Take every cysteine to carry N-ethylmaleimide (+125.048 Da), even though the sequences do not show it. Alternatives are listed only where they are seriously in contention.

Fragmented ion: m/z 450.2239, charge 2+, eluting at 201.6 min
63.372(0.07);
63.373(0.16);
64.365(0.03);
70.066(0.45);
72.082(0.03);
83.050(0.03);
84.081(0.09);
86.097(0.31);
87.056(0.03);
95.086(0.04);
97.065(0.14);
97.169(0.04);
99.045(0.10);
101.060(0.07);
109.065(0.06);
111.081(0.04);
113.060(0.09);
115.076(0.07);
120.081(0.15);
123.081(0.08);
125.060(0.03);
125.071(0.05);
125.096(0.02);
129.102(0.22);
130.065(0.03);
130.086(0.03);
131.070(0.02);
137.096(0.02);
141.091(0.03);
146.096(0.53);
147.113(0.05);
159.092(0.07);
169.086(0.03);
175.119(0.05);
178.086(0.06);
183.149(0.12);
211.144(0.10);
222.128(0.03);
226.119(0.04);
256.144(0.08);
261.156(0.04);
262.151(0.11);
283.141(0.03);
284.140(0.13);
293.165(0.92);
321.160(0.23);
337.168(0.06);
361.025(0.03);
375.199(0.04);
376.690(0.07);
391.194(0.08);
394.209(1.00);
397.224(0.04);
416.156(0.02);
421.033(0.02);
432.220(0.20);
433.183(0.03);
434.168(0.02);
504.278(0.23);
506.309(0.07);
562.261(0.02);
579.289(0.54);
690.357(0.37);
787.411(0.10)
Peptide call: [Delta:H(2)C(2)]-FFFGGGNK (65%)
Measured neutral mass: 898.433 Da
Annotated peaks: 84.081 -> immonium K-NH3; 87.056 -> immonium N; 120.081 -> immonium F; 129.102 -> y1-H2O; 130.086 -> y1-NH3; 146.096 -> a1; 147.113 -> y1; 261.156 -> y2; 293.165 -> a2; 321.160 -> b2; 375.199 -> y4; 432.220 -> y5; 562.261 -> y6-NH3; 579.289 -> y6

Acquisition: Sample: Drosophila melanogaster. Conditions of this sample: strain: S2R+; material: cells; genotype: control knockdown (lacZ dsRNA). Digestion protease: trypsin. Instrument: Q Exactive Plus (fragmentation by HCD).